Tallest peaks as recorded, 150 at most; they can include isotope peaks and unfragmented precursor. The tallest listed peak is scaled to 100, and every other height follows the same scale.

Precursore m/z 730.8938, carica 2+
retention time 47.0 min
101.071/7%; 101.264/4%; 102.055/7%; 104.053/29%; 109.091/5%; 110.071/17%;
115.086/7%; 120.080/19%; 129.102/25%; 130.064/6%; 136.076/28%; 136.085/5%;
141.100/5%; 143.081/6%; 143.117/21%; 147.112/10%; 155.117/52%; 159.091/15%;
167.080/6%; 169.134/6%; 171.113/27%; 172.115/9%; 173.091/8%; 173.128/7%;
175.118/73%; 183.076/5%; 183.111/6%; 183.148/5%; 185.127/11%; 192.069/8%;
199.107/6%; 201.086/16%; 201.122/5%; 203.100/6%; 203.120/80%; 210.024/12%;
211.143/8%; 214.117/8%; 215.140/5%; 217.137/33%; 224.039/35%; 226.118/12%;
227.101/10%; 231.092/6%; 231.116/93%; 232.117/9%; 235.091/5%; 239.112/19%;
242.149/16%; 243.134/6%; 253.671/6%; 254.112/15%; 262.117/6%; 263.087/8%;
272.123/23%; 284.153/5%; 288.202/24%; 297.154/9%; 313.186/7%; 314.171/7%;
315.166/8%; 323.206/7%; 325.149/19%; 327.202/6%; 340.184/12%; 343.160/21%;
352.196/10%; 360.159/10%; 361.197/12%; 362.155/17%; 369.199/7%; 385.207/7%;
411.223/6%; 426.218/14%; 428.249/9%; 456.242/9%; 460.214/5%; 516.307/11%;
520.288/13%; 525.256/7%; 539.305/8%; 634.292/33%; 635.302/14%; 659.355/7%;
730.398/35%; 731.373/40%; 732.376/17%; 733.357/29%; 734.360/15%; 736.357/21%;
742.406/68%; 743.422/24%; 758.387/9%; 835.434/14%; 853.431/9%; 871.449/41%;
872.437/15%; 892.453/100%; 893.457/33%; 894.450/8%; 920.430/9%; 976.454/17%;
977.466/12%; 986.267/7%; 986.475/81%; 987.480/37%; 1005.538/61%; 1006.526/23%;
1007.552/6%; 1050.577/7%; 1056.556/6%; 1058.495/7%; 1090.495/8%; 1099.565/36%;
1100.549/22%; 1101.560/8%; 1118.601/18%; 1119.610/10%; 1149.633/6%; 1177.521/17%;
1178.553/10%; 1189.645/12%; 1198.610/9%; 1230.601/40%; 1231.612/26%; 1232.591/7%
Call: EAAALLGVSEMTIR
P(correct): 99%
Modifications: none; Chemical formula: C62H109N17O21S; Explained intensity: 24%; Backbone bonds with an ion: 10 of 13; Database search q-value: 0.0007; Neutral mass: 1459.773 Da; Order not fixed by the main ion series: E1-A2, S9-E10, M11-T12
Annotation: 175.118 [y1] | 288.202 [y2] | 520.288 [y4] | 736.357 [y6] | 835.434 [y7] | 892.453 [y8] | 1005.538 [y9] | 1189.645 [y11] | 201.086 [b2] | 272.123 [b3] | 343.160 [b4] | 456.242 [b5] | 183.076 [b2-H2O] | 254.112 [b3-H2O] | 325.149 [b4-H2O] | 102.055 [a1] | 173.091 [a2] | 315.166 [a4] | 428.249 [a5] | 214.117 [internal AAA] | 327.202 [internal AAAL] | 104.053 [imm M] | 893.457 [y8+i]
Another precursor seems to contribute: VMMIDEPELLDR [z=2] - 231.116 [b2] | 362.155 [b3] | 742.406 [y6] | 871.449 [y7] | 986.475 [y8] | 1099.565 [y9] | 1230.601 [y10]

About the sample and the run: Cleaved with trypsin. Tandem mass spectra were obtained on Q Exactive HF.